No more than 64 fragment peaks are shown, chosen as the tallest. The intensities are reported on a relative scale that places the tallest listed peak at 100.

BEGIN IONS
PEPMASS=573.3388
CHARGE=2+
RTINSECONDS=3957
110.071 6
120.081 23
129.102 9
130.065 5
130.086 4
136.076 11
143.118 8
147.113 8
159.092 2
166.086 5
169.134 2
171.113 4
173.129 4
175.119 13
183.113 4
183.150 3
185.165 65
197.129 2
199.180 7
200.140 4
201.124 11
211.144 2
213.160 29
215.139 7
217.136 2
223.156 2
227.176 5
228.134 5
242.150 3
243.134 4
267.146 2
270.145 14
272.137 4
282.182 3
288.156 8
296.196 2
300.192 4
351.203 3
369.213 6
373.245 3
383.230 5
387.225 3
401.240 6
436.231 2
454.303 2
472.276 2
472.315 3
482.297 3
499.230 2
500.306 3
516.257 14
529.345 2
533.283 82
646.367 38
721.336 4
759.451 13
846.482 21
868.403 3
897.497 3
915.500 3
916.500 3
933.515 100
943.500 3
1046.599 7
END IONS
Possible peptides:
1. VLSSLLPFNR, 0.99
Elemental formula: C53H88N14O14
Monoisotopic mass: 1144.6604 Da
Mass error: +2.3 ppm
Intensity explained: 79%
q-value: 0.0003
Protein's organism: Dehalobacter restrictus
Fragment assignments: [(120.081, "imm F"), (173.129, "internal-LS-CO"), (175.119, "y1"), (183.113, "internal-LS-H2O"), (183.150, "internal-LP-CO"), (185.165, "a2"), (199.180, "internal-LL-CO"), (201.124, "internal-LS"), (211.144, "internal-LP"), (213.160, "b2"), (227.176, "internal-LL"), (270.145, "internal-LSS-H2O"), (272.137, "y2-NH3"), (282.182, "b3-H2O"), (288.156, "internal-LSS"), (300.192, "b3"), (369.213, "b4-H2O"), (387.225, "b4"), (401.240, "internal-LSSL"), (436.231, "y3"), (472.315, "a5"), (482.297, "b5-H2O"), (500.306, "b5"), (516.257, "y4-NH3"), (533.283, "y4"), (646.367, "y5"), (759.451, "y6"), (846.482, "y7"), (915.500, "y8-H2O"), (916.500, "y8-H2O M+1"), (933.515, "y8"), (1046.599, "y9")]

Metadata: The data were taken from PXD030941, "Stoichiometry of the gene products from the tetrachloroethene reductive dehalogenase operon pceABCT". The sample under study is from Dehalobacter restrictus. The proteins underwent trypsin digestion. Fragmentation by HCD; spectra measured on Orbitrap Exploris 480.